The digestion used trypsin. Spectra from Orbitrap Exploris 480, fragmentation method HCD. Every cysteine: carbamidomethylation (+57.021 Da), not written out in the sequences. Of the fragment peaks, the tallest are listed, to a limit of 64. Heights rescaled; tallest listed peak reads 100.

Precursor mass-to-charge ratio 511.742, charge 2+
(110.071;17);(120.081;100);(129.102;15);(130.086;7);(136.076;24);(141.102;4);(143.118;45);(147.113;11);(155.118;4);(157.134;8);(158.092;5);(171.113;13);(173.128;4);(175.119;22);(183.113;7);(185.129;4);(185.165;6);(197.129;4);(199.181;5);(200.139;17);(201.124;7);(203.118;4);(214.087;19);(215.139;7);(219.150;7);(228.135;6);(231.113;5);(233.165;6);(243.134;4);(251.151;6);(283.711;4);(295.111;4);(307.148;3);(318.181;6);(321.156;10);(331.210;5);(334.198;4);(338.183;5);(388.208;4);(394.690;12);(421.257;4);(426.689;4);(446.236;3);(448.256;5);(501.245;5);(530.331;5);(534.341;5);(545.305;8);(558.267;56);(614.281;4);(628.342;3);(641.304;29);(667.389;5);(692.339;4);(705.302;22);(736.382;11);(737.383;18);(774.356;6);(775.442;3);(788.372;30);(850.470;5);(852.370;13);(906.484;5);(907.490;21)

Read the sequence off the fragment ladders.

The precursor, m/z 511.742 with charge state 2+, has neutral mass 1021.469 Da.

The y ions, taken from the C-terminus, build up from water plus a proton (19.018):
y1 175.119: +156.101 = R
y2 338.183: +163.064 = Y
y3 501.245: +163.062 = Y
y4 558.267: +57.022 = G
y5 705.302: +147.035 = M(+15.99)
y6 852.370: +147.068 = F
Subtracting the last y ion from MH+: 170.11 = a gap, perhaps A + V, or G + L/I

b series | from N-terminus | start H+ (1.007):
b2 171.113: +170.106 = a gap, perhaps A + V, or G + L/I
b3 318.181: +147.068 = F

From these steps alone: <gap 170.106>FM(ox)GYYR.

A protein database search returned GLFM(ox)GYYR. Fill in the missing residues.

170.106 Da is GL, whose residues add up to 170.106.
The whole peptide comes to 1021.469 Da, against 1021.469 measured.

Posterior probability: 0.99
Peak labels: 175.119: y1; 338.183: y2; 501.245: y3; 558.267: y4; 705.302: y5; 852.370: y6; 426.689: y6 2+; 171.113: b2; 318.181: b3; 158.092: y1-NH3; 321.156: y2-NH3; 641.304: y5-CH4SO; 788.372: y6-CH4SO; 394.690: y6-CH4SO 2+; 143.118: a2; 295.111: internal FM(ox); 120.081: Imm-F; 136.076: Imm-Y